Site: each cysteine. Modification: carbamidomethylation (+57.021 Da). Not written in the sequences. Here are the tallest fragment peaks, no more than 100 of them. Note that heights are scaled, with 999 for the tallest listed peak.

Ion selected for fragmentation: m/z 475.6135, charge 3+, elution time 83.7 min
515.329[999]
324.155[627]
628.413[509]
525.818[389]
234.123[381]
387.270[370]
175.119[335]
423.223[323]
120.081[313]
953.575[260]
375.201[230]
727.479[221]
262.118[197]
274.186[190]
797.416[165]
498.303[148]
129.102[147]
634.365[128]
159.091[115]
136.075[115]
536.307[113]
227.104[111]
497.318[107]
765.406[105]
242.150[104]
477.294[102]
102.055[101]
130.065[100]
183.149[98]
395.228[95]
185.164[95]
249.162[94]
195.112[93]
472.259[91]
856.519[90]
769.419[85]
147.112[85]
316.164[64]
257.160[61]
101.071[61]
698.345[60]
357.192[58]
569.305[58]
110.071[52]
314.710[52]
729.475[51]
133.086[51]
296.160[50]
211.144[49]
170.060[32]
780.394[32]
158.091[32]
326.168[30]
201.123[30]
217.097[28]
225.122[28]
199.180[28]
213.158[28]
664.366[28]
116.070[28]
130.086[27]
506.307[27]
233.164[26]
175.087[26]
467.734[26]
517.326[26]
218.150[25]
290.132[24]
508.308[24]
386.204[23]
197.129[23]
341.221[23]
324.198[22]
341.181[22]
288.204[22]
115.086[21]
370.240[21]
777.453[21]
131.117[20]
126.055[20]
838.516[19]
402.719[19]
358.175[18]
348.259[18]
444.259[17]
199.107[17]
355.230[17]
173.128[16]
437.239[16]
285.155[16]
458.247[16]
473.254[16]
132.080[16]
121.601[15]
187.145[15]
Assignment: NFLPPEVIQLVR (almost certain, 99%)
PTMs: none
Elemental formula: C67H109N17O17
Intensity explained: 79%
Stretches of unproven order: N1-F2
What each peak is:
  101.07 imm. Q
  102.06 imm. E
  120.08 imm. F
  158.09 y1-NH3
  175.12 y1
  183.15 internal-LP-CO
  185.16 internal-VI-CO
  195.11 internal-PP
  199.11 internal-PE-CO
  211.14 internal-LP
  213.16 internal-VI
  227.10 internal-PE
  234.12 a2
  242.15 internal-IQ
  257.16 y2-NH3
  262.12 b2
  274.19 y2
  314.71 y5++
  324.16 internal-PPE
  326.17 internal-PEV
  355.23 internal-IQL
  357.19 b3-H2O
  358.18 b3-NH3
  370.24 y3-NH3
  375.20 b3
  387.27 y3
  423.22 internal-PPEV
  437.24 internal-LPPE
  444.26 a4
  472.26 b4
  477.29 y8++
  497.32 y4-H2O
  498.30 y4-NH3
  515.33 y4
  525.82 y9++
  536.31 internal-PPEVI
  569.31 b5
  628.41 y5
  664.37 internal-PPEVIQ
  698.35 b6
  727.48 y6
  769.42 a7
  780.39 b7-NH3
  797.42 b7
  838.52 y7-H2O
  856.52 y7
  953.58 y8

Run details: Sample from Nasonia vitripennis. Tissues crushed in liquid nitrogen, lysed in PBS with 0.1% SDS and protease inhibitors; 15 µg short-run SDS-PAGE, single band in-gel reduced, alkylated, trypsin-digested; label-free nanoLC-MS/MS on Q Exactive HF. The proteins had been digested by trypsin. Recorded on Q Exactive HF.